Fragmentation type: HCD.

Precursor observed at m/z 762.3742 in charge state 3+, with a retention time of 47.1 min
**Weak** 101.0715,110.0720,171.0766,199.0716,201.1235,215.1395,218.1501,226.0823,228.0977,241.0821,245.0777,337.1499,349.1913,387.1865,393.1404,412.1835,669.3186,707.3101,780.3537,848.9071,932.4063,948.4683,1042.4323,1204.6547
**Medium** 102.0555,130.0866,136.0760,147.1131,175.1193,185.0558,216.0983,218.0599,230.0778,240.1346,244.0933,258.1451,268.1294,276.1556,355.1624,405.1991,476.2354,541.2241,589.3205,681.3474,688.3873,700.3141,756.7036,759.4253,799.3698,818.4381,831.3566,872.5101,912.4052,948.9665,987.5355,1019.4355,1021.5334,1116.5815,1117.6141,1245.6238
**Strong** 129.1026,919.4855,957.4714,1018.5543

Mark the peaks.
y1-18 129.1026 | y17^2+ 957.4714 | b2 244.0933 | a2 216.0983 | y7 759.4253 | y1 147.1131 | y4 476.2354 | y5 589.3205 | y2 276.1556 | y2-18 258.1451 | Imm-E 102.0555 | y6 688.3873 | y1-17 130.0866 | y18^3+ 681.3474 | p-17^3+ 756.7036 | y9 987.5355 | y8 872.5101 | y10 1116.5815 | y11 1245.6238 | y17-17^2+ 948.9665 | b3-17 355.1624 | y3 405.1991 | b8 912.4052 | internal PGEQE 541.2241 | b14^2+ 799.3698 | b2-18 226.0823 | b12^2+ 707.3101 | internal PGEQEK 669.3186 | y3-18 387.1865 | y17-18^2+ 948.4683 | b15^2+ 848.9071 | Imm-Q 101.0715 | internal ED 245.0777 | internal PGEQ 412.1835

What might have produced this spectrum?
NEKPGEQEKEEDIAVLAEEK
Estimated probability: 99%